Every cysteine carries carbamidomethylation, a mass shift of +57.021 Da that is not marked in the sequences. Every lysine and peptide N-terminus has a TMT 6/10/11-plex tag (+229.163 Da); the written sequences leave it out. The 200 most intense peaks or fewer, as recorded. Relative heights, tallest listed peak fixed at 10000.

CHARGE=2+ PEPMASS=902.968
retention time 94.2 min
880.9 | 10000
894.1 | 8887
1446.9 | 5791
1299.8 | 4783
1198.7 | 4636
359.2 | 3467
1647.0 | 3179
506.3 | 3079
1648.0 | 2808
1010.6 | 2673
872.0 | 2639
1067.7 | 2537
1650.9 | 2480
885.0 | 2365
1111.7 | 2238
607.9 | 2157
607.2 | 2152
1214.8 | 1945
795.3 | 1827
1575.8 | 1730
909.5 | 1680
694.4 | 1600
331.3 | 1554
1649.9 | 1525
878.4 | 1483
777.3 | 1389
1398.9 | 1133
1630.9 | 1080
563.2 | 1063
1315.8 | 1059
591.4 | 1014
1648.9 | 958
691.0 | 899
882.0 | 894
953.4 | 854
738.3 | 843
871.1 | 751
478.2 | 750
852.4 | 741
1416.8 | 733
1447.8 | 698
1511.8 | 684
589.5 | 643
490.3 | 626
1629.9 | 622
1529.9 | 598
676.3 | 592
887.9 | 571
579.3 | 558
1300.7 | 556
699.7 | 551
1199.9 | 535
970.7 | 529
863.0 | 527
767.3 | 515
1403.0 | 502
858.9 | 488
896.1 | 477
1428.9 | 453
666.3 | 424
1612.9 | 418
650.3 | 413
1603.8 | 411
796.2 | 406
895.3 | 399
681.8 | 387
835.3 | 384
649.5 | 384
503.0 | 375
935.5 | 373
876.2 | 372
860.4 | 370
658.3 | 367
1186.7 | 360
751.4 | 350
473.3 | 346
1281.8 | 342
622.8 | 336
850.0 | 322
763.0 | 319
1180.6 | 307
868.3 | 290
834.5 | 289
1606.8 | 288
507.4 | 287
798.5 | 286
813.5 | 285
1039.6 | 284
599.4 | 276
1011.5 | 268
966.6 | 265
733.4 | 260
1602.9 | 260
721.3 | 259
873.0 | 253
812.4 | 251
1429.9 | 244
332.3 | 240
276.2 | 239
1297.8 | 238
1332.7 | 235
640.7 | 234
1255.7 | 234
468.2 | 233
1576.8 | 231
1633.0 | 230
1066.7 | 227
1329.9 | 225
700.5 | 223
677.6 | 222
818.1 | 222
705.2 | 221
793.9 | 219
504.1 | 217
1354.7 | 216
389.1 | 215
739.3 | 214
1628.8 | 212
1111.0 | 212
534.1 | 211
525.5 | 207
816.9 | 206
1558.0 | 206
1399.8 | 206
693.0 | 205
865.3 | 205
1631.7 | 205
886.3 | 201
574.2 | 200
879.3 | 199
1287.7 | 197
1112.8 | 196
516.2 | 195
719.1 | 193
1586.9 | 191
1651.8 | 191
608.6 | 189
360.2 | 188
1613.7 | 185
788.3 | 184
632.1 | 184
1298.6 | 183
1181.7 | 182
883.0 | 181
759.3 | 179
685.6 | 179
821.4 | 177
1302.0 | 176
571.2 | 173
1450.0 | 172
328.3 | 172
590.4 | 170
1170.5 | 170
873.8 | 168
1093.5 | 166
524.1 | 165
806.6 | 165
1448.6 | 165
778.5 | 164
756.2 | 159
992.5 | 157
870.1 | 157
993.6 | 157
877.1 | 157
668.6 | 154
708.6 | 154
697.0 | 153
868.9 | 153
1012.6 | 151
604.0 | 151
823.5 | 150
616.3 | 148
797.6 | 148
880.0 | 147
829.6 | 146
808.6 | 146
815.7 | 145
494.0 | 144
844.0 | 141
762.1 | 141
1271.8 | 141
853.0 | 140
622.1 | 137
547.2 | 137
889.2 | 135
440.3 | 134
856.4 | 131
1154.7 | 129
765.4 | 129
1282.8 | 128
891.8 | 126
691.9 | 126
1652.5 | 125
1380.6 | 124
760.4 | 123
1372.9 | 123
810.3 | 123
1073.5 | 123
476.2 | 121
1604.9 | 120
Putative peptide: EFTSTTGNFTTITR [99%]
Modified residues: only the fixed ones | Calculated mass: 1803.9206 Da | Explained intensity: 50% | Cleavages seen: 13 of 13 | Taxon: Paratrimastix pyriformis | Neutral mass: 1803.921 Da | Stretches of unproven order: none
Fragment annotation: 276.2 -> y2, 331.3 -> a1, 359.2 -> b1, 360.2 -> b1 13C, 490.3 -> y4, 506.3 -> b2, 507.4 -> b2 13C, 589.5 -> b3-H2O, 590.4 -> b3-H2O 13C, 591.4 -> y5, 607.2 -> b3, 666.3 -> a4, 676.3 -> b4-H2O, 694.4 -> b4, 738.3 -> y6, 739.3 -> y6 13C, 777.3 -> b5-H2O, 778.5 -> b5-H2O 13C, 795.3 -> b5, 796.2 -> b5 13C, 834.5 -> y7-H2O, 878.4 -> b6-H2O, 879.3 -> b6-H2O 13C, 894.1 -> prec-H2O²⁺, 909.5 -> y8, 935.5 -> b7-H2O, 953.4 -> b7, 1010.6 -> y9, 1011.5 -> y9 13C, 1067.7 -> b8, 1111.7 -> y10, 1112.8 -> y10 13C, 1180.6 -> y11-H2O, 1198.7 -> y11, 1199.9 -> y11 13C, 1214.8 -> b9, 1297.8 -> b10-H2O, 1299.8 -> y12, 1300.7 -> y12 13C, 1315.8 -> b10, 1398.9 -> b11-H2O, 1416.8 -> b11, 1446.9 -> y13, 1447.8 -> y13 13C, 1511.8 -> b12-H2O, 1529.9 -> b12, 1612.9 -> b13-H2O, 1630.9 -> b13, 1631.7 -> b13 13C

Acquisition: Species: Paratrimastix pyriformis. Sample details: material: cells; tmt channels: differential centrifugation subcellular fractions (LOPIT). Digested with trypsin. Fragmentation: CID; instrument: Orbitrap Fusion. The fragment scans are low resolution (about ±0.5 m/z).